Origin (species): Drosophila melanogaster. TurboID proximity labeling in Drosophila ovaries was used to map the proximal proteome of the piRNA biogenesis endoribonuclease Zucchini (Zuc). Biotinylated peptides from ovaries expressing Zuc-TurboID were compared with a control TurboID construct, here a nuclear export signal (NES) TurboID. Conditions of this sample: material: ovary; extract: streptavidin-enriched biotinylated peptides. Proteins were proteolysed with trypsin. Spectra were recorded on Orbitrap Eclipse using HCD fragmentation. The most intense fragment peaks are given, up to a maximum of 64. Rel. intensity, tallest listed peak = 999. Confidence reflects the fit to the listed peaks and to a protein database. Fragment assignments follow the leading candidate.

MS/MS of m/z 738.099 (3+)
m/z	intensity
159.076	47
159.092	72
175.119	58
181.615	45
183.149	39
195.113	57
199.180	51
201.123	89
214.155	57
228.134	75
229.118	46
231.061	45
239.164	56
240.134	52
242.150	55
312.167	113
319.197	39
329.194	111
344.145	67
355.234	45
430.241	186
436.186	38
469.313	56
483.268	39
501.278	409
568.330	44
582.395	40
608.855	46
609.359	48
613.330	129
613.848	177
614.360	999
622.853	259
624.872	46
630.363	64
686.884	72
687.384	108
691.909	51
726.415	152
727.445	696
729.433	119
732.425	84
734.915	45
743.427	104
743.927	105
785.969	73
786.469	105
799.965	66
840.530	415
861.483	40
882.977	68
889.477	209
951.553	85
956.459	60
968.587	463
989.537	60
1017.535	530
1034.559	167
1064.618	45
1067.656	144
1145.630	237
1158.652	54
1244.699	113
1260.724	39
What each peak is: y1 = 175.12, internal DI-CO = 201.12, internal QL-CO = 214.16, internal VQ = 228.13, internal DI = 229.12, b2 = 231.06, internal QL = 242.15, y3-NH3 = 312.17, y3 = 329.19, b3 = 344.15, internal QLI = 355.23, y4 = 430.24, internal KVQL = 469.31, y5-H2O = 483.27, y5 = 501.28, b5 = 613.33, b10-H2O²⁺ = 613.85, y6 = 614.36, b10²⁺ = 622.85, b11²⁺ = 686.88, b11²⁺ 13C = 687.38, b6 = 726.42, y7 = 727.45, p-NH3³⁺ = 732.43, b12-NH3²⁺ = 734.92, b12²⁺ = 743.43, b12²⁺ 13C = 743.93, b13²⁺ = 799.97, y8 = 840.53, a7 = 861.48, b7 = 889.48, y9-NH3 = 951.55, y9 = 968.59, a8 = 989.54, b8 = 1017.54, y10 = 1067.66, b9 = 1145.63, b10 = 1244.70
Candidates:
1) DDILRIYQKVQLIIATPGR [99%]
Mods: none
Calculated mass: 2211.2739 Da
Matched intensity: 81%
Organism: Drosophila melanogaster
Neutral mass: 2211.275 Da
Residues the ladder does not order: L4-R5, P17-G18